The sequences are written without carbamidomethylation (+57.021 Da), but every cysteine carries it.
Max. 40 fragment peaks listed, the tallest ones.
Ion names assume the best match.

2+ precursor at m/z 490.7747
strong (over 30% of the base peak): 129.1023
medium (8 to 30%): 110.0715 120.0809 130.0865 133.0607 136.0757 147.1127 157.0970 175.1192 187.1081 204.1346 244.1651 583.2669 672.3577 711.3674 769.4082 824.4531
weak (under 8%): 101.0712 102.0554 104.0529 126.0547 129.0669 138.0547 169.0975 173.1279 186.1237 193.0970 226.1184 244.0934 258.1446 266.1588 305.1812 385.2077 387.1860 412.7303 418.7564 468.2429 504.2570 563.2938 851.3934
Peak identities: y1 at 147.1127, y2 at 204.1346, y3 at 305.1812, y4 at 468.2429, y5 at 583.2669, y6 at 711.3674, y7 at 824.4531, y7 2+ at 412.7303, b2 at 157.0970, y1-NH3 at 130.0865, y2-H2O at 186.1237, y2-NH3 at 187.1081, a2 at 129.1023, imm. Y at 136.0757
Best match: GVLKDYTGK - 99%
Monoisotopic mass: 979.5338 Da; Precursor mass error: +1.0 ppm; Cleavages seen: 7 of 8; Stretches of unproven order: G1-V2

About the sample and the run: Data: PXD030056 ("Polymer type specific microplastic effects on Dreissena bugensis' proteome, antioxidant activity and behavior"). The sample analysed here came from Dreissena rostriformis bugensis. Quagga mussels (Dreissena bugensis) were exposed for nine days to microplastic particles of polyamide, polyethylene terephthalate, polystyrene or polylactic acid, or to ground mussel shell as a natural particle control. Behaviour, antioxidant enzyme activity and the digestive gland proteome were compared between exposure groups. The sample: material: digestive gland. The peptides result from digestion with trypsin. Note that the instrument was Q Exactive HF-X.